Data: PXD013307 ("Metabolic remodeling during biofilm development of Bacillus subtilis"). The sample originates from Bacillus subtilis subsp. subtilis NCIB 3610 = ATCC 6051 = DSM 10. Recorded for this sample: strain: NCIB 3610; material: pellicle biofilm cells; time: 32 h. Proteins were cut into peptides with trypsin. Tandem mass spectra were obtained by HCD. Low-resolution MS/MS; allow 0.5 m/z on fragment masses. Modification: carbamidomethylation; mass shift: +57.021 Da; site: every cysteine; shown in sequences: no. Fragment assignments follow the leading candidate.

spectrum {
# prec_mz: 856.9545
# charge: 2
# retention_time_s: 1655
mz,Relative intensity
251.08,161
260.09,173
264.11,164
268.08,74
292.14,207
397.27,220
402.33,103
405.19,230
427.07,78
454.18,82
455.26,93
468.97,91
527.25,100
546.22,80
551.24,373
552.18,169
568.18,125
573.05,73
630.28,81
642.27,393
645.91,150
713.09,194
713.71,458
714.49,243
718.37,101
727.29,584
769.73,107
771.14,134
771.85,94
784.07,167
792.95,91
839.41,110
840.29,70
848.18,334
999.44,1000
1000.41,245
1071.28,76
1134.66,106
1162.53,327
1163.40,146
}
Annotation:
  260.09 y2
  268.08 b2-NH3
  397.27 y3
  454.18 y4
  527.25 b4
  551.24 y5
  552.18 y5 isotope
  630.28 b10++
  642.27 b5
  727.29 b12++
  784.07 b13++ or y13-H2O++
  792.95 y13++
  848.18 precursor-H2O++
  999.44 b8
  1000.41 b8 isotope
  1071.28 y9
  1162.53 b9
  1163.40 b9 isotope
Putative IDs:
1. KRIEDELDYPGHIK (confidence 99%)
Modified residues: none | Elemental formula: C76H121N21O24 | Calculated mass: 1711.8893 Da | Mass error: +3.0 ppm | Backbone bonds with an ion: 8 of 13 | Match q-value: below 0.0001 | From protein: Ribonuclease Y (rny, O31774) | Protein positions: 493-506 | Protein's organism: Bacillus subtilis | Order taken from the database: R2-E4, E6-D8, I13-K14